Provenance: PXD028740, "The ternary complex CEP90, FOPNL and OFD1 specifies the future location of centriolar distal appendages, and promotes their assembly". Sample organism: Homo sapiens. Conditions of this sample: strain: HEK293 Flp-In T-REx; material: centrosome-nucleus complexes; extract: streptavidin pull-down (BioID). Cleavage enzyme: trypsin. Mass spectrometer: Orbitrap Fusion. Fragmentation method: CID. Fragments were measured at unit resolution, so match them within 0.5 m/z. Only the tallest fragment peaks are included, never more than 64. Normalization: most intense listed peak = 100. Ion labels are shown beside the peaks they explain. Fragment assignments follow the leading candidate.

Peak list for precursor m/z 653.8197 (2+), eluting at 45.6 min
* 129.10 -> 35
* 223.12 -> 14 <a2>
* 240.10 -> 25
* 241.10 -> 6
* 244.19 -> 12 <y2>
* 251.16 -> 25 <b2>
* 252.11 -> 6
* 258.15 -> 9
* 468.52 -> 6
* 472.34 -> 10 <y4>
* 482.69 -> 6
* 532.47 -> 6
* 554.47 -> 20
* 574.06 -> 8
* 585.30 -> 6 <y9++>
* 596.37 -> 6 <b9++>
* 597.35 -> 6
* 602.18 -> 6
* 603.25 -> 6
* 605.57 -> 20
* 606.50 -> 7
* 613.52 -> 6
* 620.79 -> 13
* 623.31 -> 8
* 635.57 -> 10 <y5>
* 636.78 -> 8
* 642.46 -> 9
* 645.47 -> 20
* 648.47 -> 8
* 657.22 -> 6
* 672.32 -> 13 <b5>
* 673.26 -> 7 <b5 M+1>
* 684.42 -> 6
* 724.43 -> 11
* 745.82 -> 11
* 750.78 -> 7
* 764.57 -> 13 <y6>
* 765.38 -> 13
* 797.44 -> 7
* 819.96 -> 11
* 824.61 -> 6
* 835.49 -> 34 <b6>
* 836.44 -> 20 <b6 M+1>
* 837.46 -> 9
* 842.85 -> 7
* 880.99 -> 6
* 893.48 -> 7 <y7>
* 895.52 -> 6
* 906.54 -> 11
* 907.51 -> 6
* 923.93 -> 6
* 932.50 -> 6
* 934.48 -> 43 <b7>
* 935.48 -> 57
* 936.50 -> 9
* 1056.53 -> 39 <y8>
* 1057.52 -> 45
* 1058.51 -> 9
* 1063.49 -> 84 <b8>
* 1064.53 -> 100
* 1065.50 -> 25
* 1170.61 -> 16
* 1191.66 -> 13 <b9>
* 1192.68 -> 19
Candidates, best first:
* HLYEEYVEKP	confident, 99%
Molecular formula: C61H87N13O19; Calculated mass: 1305.6241 Da; Backbone bonds with an ion: 9 of 9; Taxon: Homo sapiens; Measured neutral mass: 1305.625 Da; Peptide ends: one end was not made by the enzyme